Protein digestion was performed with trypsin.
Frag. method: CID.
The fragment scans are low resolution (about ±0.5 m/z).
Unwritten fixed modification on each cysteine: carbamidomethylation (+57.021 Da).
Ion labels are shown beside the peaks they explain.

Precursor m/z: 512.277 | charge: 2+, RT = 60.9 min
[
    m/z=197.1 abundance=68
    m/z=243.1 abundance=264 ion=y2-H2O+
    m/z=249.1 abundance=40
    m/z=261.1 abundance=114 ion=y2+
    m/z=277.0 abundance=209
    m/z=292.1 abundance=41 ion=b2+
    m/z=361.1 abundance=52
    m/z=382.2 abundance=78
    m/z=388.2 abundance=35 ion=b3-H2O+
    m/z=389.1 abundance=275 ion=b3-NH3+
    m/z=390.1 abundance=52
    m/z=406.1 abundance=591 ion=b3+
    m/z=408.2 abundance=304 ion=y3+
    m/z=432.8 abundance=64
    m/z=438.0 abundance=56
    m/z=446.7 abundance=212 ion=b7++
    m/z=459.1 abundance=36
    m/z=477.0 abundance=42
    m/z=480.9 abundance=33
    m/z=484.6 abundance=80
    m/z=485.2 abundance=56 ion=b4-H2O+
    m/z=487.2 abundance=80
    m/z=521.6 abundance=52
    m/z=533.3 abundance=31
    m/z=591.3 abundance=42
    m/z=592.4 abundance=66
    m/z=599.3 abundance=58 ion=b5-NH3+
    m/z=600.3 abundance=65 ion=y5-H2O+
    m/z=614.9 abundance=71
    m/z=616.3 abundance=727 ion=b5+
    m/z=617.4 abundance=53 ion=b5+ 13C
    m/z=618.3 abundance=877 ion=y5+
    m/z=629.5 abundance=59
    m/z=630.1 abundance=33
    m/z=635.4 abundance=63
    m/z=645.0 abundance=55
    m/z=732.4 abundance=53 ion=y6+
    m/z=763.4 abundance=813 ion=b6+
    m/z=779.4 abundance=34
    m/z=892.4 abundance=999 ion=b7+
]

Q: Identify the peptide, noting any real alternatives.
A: KYNPLFEL
Probability: 99%
Other candidates: none in contention

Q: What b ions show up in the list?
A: b2, b3, b5, b6 and b7.

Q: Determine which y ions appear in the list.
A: y2, y3, y5 and y6.

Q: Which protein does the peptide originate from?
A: MKIAA4127 protein (Bltp3a, Q570Z6, Mus musculus), residues 1503 to 1510 (not unique: other genes encoding it, 1).

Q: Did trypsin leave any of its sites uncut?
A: Yes; the enzyme missed 1, after K1.